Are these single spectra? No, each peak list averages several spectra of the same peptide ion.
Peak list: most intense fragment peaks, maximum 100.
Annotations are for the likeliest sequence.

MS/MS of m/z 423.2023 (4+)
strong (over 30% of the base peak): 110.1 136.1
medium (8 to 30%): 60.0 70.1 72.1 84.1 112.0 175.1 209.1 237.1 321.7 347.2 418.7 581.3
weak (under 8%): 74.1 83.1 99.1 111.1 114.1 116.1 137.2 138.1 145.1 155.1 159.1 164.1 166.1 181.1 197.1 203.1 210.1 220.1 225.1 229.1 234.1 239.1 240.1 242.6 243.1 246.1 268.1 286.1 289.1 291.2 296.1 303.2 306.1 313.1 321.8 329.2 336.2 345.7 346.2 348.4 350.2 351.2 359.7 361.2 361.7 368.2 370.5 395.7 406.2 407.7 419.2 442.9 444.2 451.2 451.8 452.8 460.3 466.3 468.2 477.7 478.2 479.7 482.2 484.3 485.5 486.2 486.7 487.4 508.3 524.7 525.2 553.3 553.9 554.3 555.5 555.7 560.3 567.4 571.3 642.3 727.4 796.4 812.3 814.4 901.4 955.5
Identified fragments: 110.1 -> imm. H | 237.1 -> b2 | 209.1 -> a2 | 581.3 -> b5 | 347.2 -> y3 | 72.1 -> imm. V | 321.7 -> y6++ | 418.7 -> p-H2O++++ | 175.1 -> y1 | 451.2 -> y9++ | 484.3 -> y4 | 466.3 -> y4-H2O | 642.3 -> y6 | 329.2 -> y3-H2O | 482.2 -> b4 | 246.1 -> y2 | 571.3 -> y5 | 560.3 -> b11++ | 814.4 -> y8 | 486.7 -> y10++ | 727.4 -> y14++ | 407.7 -> y8++ | 368.2 -> b3 | 901.4 -> y9
Best candidate: HVMNVHASGDASHTAR
Assignment confidence: near certain, 99%
Other candidates: nothing close
Mods: none
Share of listed intensity explained: 43%

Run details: Sample species: Rattus norvegicus. The spectra were recorded with CID fragmentation. Expect fragment mass errors of up to 0.5 m/z.